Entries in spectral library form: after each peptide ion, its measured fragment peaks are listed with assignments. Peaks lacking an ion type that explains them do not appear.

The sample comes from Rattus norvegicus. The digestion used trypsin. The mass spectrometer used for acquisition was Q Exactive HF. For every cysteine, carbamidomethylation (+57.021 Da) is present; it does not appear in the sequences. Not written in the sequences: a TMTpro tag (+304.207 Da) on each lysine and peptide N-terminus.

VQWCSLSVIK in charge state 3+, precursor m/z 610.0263
BEGIN PEAKS
> (159.092,438) = imm. W
> (159.113,76) = int. SV-CO
> (173.128,69) = int. SL-CO
> (183.113,21) = int. SL-H2O
> (187.108,28) = int. SV
> (201.123,49) = int. SL
> (248.070,24) = int. CS
> (270.145,98) = int. SLS-H2O
> (288.155,22) = int. SLS
> (305.214,66) = tag ion
> (376.288,38) = a1
> (404.283,279) = b1
> (451.320,685) = y1
> (504.349,21) = a2
> (532.341,999) = b2
> (564.404,938) = y2
> (663.472,177) = y3
> (690.426,117) = a3
> (701.394,32) = b3-NH3
> (718.421,552) = b3
> (750.504,357) = y4
> (850.457,62) = a4
> (863.588,39) = y5
> (878.451,284) = b4
> (937.488,37) = a5
> (947.472,273) = b5-H2O
> (950.621,46) = y6
> (965.483,240) = b5
> (1060.555,19) = b6-H2O
> (1078.568,34) = b6
> (1147.589,262) = b7-H2O
> (1165.600,38) = b7
END PEAKS
P(correct): 0.99

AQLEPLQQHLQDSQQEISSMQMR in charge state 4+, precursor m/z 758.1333
BEGIN PEAKS
> (110.071,152) = imm. H
> (175.119,103) = y1
> (240.098,57) = int. QE-H2O
> (251.150,37) = int. HL
> (258.108,57) = int. QE
> (305.214,46) = tag ion
> (306.160,40) = y2
> (339.203,47) = int. PLQ
> (348.257,56) = a1
> (376.252,113) = b1
> (434.218,67) = y3
> (504.310,442) = b2
> (565.259,109) = y4
> (589.399,34) = a3
> (604.321,50) = int. PLQQH
> (617.395,347) = b3
> (652.290,263) = y5
> (717.404,56) = int. PLQQHL
> (718.446,42) = a4
> (739.323,999) = y6
> (746.437,637) = b4
> (852.406,507) = y7
> (956.575,73) = b6
> (963.438,34) = y8-H2O
> (981.449,295) = y8
> (1084.633,90) = b7
> (1091.497,67) = y9-H2O
> (1092.485,60) = y9-NH3
> (1109.508,135) = y9
> (1212.692,139) = b8
> (1321.755,65) = a9
> (1349.750,222) = b9
> (1462.835,182) = b10
> (1590.893,195) = b11
> (1705.920,282) = b12
> (1774.938,187) = b13-H2O
> (1893.015,53) = a14
> (1902.998,148) = b14-H2O
> (1921.009,185) = b14
> (2031.047,56) = b15-H2O
> (2049.069,132) = b15
> (2161.087,41) = b16-NH3
> (2178.114,141) = b16
> (2284.080,48) = y19
END PEAKS
P(correct): 0.99

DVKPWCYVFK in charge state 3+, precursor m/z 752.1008
BEGIN PEAKS
> (120.081,233) = imm. F
> (136.076,65) = imm. Y
> (159.092,85) = imm. W
> (305.215,197) = tag ion
> (420.242,138) = b1
> (451.320,360) = y1
> (519.310,63) = b2
> (598.389,241) = y2
> (697.460,105) = y3
> (860.521,88) = y4
> (923.617,56) = a3
> (951.612,207) = b3
> (1020.552,84) = y5
> (1206.749,69) = a5
> (1234.745,50) = b5
> (1303.684,254) = y7
> (1366.781,61) = a6
> (1394.776,124) = b6
> (1529.845,68) = a7
> (1557.833,140) = b7
> (1656.908,171) = b8
> (2254.298,999) = p
END PEAKS
P(correct): 0.99

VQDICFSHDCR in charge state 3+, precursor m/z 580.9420
BEGIN PEAKS
> (110.071,173) = imm. H
> (120.081,205) = imm. F
> (175.119,85) = y1
> (225.098,32) = int. SH
> (244.093,34) = int. QD
> (253.094,39) = int. HD
> (305.214,87) = tag ion
> (318.123,27) = y2-NH3
> (335.150,447) = y2
> (340.125,34) = int. SHD
> (376.288,57) = a1
> (404.283,319) = b1
> (450.176,88) = y3
> (532.342,195) = b2
> (570.208,29) = y4-NH3
> (587.235,204) = y4
> (630.342,42) = b3-NH3
> (647.368,999) = b3
> (657.240,30) = y5-NH3
> (674.267,391) = y5
> (732.459,43) = a4
> (760.451,148) = b4
> (804.312,31) = y6-NH3
> (821.336,140) = y6
> (920.482,32) = b5
> (981.367,98) = y7
END PEAKS
P(correct): 0.99

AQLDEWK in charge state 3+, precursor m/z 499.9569
BEGIN PEAKS
> (159.092,741) = imm. W
> (217.082,34) = int. DE-CO
> (229.118,78) = int. LD
> (245.077,72) = int. DE
> (305.214,130) = tag ion
> (348.257,74) = a1
> (376.251,437) = b1
> (451.320,999) = y1
> (476.315,65) = a2
> (487.283,24) = b2-NH3
> (504.310,799) = b2
> (589.399,51) = a3
> (600.367,52) = b3-NH3
> (617.394,140) = b3
> (620.373,189) = y2-NH3
> (637.399,389) = y2
> (715.394,24) = b4-NH3
> (732.421,451) = b4
> (748.431,62) = y3-H2O
> (766.441,90) = y3
> (833.469,86) = a5
> (861.463,268) = b5
> (881.469,53) = y4
END PEAKS
P(correct): 0.99